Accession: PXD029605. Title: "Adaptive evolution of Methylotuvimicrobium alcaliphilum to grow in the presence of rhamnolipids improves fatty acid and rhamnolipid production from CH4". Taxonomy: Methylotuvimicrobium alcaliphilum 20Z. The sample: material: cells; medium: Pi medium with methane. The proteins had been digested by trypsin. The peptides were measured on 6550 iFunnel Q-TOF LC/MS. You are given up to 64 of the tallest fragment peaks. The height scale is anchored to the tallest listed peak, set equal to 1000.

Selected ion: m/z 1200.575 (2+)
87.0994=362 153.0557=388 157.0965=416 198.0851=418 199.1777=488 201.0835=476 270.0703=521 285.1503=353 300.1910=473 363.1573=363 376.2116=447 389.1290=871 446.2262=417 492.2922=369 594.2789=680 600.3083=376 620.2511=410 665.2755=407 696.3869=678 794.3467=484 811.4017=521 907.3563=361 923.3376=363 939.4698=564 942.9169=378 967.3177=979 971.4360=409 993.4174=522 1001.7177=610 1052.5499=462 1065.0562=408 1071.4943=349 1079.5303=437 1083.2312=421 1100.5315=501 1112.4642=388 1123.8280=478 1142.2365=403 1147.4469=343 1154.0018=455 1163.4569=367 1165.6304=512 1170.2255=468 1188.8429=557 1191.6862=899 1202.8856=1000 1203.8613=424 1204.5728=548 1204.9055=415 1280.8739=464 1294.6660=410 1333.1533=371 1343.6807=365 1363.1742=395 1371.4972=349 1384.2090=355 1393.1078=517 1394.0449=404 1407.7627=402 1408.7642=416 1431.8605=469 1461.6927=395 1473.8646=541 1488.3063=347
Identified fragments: y4 (492.29), y6 +GF (696.39), y7 +D (811.40), y8 +Q (939.47), y9 +L (1052.55), y10 +I (1165.63), y11 +E (1294.67), y12 +L (1407.76), b4 (389.13), b6 +IY (665.28), b10 (993.42), b14 (1461.69), y12 iso1 (1408.76)
Candidate: SGEDIYGDGVLEILQDGFGFLR (0.90)
Elemental formula: C108H162N26O36; Intensity explained: 22%; Protein match: Transcription termination factor Rho (rho, G4T0L4); Species: Methylotuvimicrobium alcaliphilum; Stretches of unproven order: S1-D4, I5-Y6, G7-V10, G17-F18, G19-R22